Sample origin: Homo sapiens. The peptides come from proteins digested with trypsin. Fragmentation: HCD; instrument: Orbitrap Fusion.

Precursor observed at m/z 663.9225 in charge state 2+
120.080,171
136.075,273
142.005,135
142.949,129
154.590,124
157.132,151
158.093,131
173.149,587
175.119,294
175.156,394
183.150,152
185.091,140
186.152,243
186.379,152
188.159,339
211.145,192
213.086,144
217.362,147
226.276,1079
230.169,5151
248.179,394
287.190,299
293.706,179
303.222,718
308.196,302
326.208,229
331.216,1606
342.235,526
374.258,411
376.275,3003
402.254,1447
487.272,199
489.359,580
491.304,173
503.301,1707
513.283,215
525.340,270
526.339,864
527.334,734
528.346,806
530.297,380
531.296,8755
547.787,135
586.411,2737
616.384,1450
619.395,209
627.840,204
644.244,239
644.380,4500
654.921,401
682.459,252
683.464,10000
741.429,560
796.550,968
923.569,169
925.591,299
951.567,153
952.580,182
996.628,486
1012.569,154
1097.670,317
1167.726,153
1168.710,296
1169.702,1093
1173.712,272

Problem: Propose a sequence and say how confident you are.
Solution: (+229.16)-TAELPPLK(+229.16) (prob. 99%)

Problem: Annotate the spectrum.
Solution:
| m/z | ion |
|---|---|
| 183.150 | int LP-CO |
| 211.145 | int LP |
| 230.169 | cleaved tag |
| 303.222 | a1 |
| 308.196 | int LPP |
| 331.216 | b1 |
| 342.235 | y4^2 |
| 374.258 | a2 |
| 376.275 | y1 |
| 402.254 | b2 |
| 489.359 | y2 |
| 503.301 | a3 |
| 513.283 | b3-H2O |
| 531.296 | b3 |
| 586.411 | y3 |
| 616.384 | a4 |
| 644.380 | b4 |
| 654.921 | p-H2O^2 |
| 683.464 | y4 |
| 741.429 | b5 |
| 796.550 | y5 |
| 923.569 | a7 |
| 925.591 | y6 |
| 951.567 | b7 |
| 996.628 | y7 |

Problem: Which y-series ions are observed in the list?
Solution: y1, y2, y3, y4, y5, y6 and y7.

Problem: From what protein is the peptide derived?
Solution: Prostaglandin reductase 1 (PTGR1, Q14914), residues 26 to 33.